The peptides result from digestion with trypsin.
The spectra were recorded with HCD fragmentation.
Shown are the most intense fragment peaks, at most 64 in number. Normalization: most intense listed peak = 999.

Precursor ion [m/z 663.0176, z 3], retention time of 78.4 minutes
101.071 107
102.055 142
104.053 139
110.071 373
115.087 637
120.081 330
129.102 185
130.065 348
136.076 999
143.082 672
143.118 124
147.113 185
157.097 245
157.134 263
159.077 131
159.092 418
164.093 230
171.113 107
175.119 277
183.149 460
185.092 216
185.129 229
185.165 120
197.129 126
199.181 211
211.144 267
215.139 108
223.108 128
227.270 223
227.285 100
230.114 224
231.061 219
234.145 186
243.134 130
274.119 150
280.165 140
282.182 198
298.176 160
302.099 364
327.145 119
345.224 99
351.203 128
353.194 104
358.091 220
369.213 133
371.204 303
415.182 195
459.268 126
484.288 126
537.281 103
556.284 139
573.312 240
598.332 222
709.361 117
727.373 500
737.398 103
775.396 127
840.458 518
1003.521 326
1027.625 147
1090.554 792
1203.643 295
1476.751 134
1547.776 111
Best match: AASPLASWLSYLENLHSK (prob. 0.99)
Modified residues: none
Matched intensity: 68%
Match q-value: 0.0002
Measured neutral mass: 1986.031 Da
Assignments:
101.071 107 unknown
102.055 142 imm. E
104.053 139 unknown
110.071 373 imm. H
115.087 637 a2
120.081 330 unknown
129.102 185 y1-H2O
130.065 348 unknown
136.076 999 imm. Y
143.082 672 b2
143.118 124 unknown
147.113 185 y1
157.097 245 int(SP-CO)
157.134 263 int(LA-CO)
159.077 131 int(AS)
159.092 418 imm. W
164.093 230 unknown
171.113 107 unknown
175.119 277 unknown
183.149 460 int(PL-CO)
185.092 216 int(SP)
185.129 229 int(LA)
185.165 120 unknown
197.129 126 unknown
199.181 211 unknown
211.144 267 int(PL)
215.139 108 int(LE-CO)
223.108 128 unknown
227.270 223 unknown
227.285 100 unknown
230.114 224 b3
231.061 219 unknown
234.145 186 y2
243.134 130 int(LE)
274.119 150 int(SW)
280.165 140 int(SPL-H2O)
282.182 198 int(PLA)
298.176 160 int(SPL)
302.099 364 unknown
327.145 119 unknown
345.224 99 unknown
351.203 128 unknown
353.194 104 y3-H2O
358.091 220 unknown
369.213 133 int(ASPL)
371.204 303 y3
415.182 195 unknown
459.268 126 unknown
484.288 126 y4
537.281 103 unknown
556.284 139 unknown
573.312 240 unknown
598.332 222 y5
709.361 117 y6-H2O
727.373 500 y6
737.398 103 unknown
775.396 127 unknown
840.458 518 y7
1003.521 326 y8
1027.625 147 unknown
1090.554 792 y9
1203.643 295 y10
1476.751 134 y12
1547.776 111 y13